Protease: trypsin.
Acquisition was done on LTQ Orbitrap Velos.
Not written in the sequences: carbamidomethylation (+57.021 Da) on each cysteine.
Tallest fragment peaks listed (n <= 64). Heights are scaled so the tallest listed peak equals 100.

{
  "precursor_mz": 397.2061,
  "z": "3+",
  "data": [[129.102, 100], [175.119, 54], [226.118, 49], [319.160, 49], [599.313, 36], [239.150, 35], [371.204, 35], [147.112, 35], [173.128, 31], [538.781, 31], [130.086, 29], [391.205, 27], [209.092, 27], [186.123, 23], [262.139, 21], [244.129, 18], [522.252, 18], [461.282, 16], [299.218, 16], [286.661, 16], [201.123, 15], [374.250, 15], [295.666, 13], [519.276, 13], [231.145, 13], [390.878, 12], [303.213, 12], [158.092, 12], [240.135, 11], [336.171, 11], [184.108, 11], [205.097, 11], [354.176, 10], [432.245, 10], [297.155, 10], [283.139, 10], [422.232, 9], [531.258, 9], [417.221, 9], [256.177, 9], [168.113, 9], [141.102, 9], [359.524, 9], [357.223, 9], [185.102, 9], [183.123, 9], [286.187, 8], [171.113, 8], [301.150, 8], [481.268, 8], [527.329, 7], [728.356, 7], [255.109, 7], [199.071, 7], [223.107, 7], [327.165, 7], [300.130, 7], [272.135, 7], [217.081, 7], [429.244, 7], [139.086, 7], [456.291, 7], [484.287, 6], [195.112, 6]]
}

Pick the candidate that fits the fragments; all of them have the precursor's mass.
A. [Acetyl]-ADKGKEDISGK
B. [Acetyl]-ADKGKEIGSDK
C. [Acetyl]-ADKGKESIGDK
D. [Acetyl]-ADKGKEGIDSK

Select C ([Acetyl]-ADKGKESIGDK).

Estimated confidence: secure, 99%
Peak annotations: y1-H2O at 129.102, y1-NH3 at 130.086, y1 at 147.112, y2-H2O at 244.129, y2 at 262.139, y3-H2O at 301.150, y3 at 319.160, b6-H2O++ at 327.165, b6++ at 336.171, y10+++ at 359.524, parent-H2O+++ at 391.205, y8++ at 417.221, int DKGK at 429.244, y4 at 432.245, y9++ at 481.268, y5 at 519.276, b10++ at 522.252, y10++ at 538.781